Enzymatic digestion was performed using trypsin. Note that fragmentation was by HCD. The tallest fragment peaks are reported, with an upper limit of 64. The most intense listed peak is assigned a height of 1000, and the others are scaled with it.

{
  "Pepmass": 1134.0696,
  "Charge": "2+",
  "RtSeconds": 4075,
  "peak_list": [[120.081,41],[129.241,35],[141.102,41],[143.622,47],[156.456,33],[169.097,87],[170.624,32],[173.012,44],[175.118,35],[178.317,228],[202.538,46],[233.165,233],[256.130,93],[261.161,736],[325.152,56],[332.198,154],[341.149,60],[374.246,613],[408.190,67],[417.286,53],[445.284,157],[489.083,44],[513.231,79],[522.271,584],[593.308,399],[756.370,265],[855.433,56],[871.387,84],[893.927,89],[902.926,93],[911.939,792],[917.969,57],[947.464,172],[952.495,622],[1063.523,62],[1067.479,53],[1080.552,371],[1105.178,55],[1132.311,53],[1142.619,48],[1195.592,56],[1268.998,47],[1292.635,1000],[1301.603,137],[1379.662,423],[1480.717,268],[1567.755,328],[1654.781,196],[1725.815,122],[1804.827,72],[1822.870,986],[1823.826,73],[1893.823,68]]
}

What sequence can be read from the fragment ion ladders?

With m/z 1134.0696 and charge 2+, the precursor has a neutral mass of 2266.125 Da.

y series | from C-terminus | start H2O + H+ (19.018):
y1 175.118: +156.100 = R
y(n) 522.271: +347.153 = a gap, not read here
y(n) 593.308: +71.037 = A
y(n) 756.370: +163.062 = Y
y(n) 855.433: +99.063 = V
y(n) 952.495: +97.062 = P
y(n) 1080.552: +128.057 = Q
y(n) 1195.592: +115.040 = D
y(n) 1292.635: +97.043 = P
y(n) 1379.662: +87.027 = S
y(n) 1480.717: +101.055 = T
y(n) 1567.755: +87.038 = S
y(n) 1654.781: +87.026 = S
y(n) 1725.815: +71.034 = A
y(n) 1822.870: +97.055 = P
Remaining mass between the last y ion and MH+: 444.26 = a gap, not read here

Starting from a proton (1.007), the b series reads from the N-terminus:
b2 261.161: +260.154 = a gap, perhaps F + L/I
b3 374.246: +113.085 = L/I
b4 445.284: +71.038 = A

Result: (260.154 Da)LAPASSTSPDQPVYA(347.153 Da)R, incomplete where a mass is shown. Any L could be I.

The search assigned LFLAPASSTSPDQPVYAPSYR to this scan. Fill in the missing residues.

Gap 260.154 -> LF (260.152)
Gap 347.153 -> PSY (347.148)
Peptide mass: 2266.127 Da (calculated).

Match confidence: secure, 99%
Fragment assignments: 120.08 immonium F, 141.10 int. AP-CO, 169.10 int. AP, 175.12 y1+, 233.17 a2+, 256.13 int. PAS, 261.16 b2+, 332.20 int. FLA, 341.15 int. PDQ, 374.25 b3+, 408.19 y3-NH3+, 417.29 a4+, 445.28 b4+, 522.27 y4+, 593.31 y5+, 756.37 y6+, 855.43 y7+, 902.93 y17-H2O++, 911.94 y17++, 947.46 y18++, 952.50 y8+, 1063.52 y9-NH3+, 1080.55 y9+, 1195.59 y10+, 1292.64 y11+, 1379.66 y12+, 1480.72 y13+, 1567.76 y14+, 1654.78 y15+, 1725.82 y16+, 1822.87 y17+